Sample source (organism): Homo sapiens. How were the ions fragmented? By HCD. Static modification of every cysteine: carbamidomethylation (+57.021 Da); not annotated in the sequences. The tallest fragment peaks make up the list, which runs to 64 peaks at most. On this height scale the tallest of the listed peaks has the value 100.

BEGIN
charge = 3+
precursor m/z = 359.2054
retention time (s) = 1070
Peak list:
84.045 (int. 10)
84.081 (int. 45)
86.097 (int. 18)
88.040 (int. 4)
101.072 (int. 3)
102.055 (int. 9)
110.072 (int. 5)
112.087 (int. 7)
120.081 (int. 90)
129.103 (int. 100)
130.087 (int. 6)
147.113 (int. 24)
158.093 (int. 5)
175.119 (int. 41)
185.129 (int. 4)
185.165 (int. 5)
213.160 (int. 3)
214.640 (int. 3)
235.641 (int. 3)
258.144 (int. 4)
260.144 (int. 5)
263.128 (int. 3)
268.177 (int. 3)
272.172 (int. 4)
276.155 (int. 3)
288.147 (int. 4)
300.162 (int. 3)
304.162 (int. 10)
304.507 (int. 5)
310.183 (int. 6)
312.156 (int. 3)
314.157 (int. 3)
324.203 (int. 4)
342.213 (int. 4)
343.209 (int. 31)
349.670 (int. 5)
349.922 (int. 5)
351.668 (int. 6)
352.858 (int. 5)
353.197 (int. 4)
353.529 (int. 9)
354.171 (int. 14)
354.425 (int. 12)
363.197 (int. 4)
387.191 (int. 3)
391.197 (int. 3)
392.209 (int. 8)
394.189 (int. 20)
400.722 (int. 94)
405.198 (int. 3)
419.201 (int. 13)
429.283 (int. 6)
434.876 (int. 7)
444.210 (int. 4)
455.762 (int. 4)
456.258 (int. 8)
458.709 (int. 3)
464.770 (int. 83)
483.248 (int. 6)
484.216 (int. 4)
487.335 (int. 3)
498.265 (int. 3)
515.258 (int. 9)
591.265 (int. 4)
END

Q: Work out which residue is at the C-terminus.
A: It is arginine (R).

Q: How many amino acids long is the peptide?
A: 8 residues long.

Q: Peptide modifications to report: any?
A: No.

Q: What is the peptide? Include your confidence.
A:
1) FKDKERPR (prob. 98%)

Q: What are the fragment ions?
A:
84.045	Imm-E-H2O
84.081	Imm-K-NH3
88.040	Imm-D
102.055	Imm-E
112.087	Imm-R-NH3
120.081	Imm-F
158.093	y1-NH3
175.119	y1
214.640	y3 2+
258.144	KE internal
272.172	y2
310.183	y7 3+
343.209	y5 2+
353.529	prec-NH3 3+
391.197	b3
392.209	y6-NH3 2+
400.722	y6 2+
455.762	y7-H2O 2+
456.258	y7-NH3 2+
464.770	y7 2+